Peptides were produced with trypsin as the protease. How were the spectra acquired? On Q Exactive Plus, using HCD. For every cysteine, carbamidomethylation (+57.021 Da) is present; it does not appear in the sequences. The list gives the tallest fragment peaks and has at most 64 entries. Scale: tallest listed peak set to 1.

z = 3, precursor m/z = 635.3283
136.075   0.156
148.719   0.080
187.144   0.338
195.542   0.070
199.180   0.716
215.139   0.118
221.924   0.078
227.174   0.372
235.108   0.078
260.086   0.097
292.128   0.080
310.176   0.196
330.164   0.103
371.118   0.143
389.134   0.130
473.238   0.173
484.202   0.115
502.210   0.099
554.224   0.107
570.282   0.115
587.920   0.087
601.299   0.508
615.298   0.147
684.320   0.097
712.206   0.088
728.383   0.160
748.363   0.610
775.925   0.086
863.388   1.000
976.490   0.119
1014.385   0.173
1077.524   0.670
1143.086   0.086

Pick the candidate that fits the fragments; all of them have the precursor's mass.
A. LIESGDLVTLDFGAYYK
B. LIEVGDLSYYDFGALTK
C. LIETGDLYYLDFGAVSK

Answer: A
Matched ions (b and y): 10 for A, 2 for B and 1 for C.

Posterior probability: 99%
Peak assignments: 310.176 y2 +YK | 473.238 y3 +Y | 601.299 y5 +GA | 748.363 y6 +F | 863.388 y7 +D | 976.490 y8 +L | 1077.524 y9 +T | 227.174 b2 +LI | 615.298 b6 | 728.383 b7 +L | 199.180 a2 | 187.144 TL-CO internal | 215.139 TL internal | 235.108 AY internal | 260.086 SGD internal | 292.128 GAY internal | 330.164 IES internal | 136.075 imm(Y)